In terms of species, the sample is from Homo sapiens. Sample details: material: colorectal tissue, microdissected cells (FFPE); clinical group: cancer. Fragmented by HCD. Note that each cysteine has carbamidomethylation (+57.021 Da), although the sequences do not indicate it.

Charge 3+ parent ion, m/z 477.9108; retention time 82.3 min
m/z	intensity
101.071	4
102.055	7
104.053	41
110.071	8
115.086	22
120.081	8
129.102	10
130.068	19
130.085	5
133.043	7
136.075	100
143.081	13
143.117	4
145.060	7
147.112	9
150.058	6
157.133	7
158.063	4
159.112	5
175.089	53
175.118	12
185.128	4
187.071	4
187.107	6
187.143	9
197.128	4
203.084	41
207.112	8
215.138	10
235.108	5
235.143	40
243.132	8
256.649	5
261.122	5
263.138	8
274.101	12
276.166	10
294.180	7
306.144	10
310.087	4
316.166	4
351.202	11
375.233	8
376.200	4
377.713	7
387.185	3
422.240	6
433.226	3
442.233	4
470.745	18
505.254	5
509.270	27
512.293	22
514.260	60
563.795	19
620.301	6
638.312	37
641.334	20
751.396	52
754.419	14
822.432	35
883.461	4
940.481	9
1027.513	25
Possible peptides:
- AAYVSGELEHVTR - near certain, 99%
Mods: none
Elemental formula: C62H98N18O21
Theoretical neutral mass: 1430.7154 Da
Error: -3.4 ppm
Intensity explained: 56%
Bond coverage: 11 of 12
Peak identities:
ion	m/z
imm. Y	136.075
y9²⁺	514.260
int. YV-CO	235.143
y9	1027.513
y4	512.293
a2	115.086
y5	641.334
y10²⁺	563.795
y8²⁺	470.745
y6	754.419
b2	143.081
y1	175.118
int. SGE	274.101
int. EL-CO	215.138
y2	276.166
b3	306.144
y8	940.481
y3	375.233
imm. H	110.071
int. EL	243.132
int. YV	263.138
int. AY-CO	207.112
imm. E	102.055
int. SG	145.060
y6²⁺	377.713
int. VS	187.107
b12-H2O²⁺	620.301
y9-H2O²⁺	505.254
int. AY	235.108
y4²⁺	256.649
int. VS-CO	159.112
int. GE	187.071
y7	883.461
y7²⁺	442.233
y10³⁺	376.200
y7-H2O²⁺	433.226
int. SGEL	387.185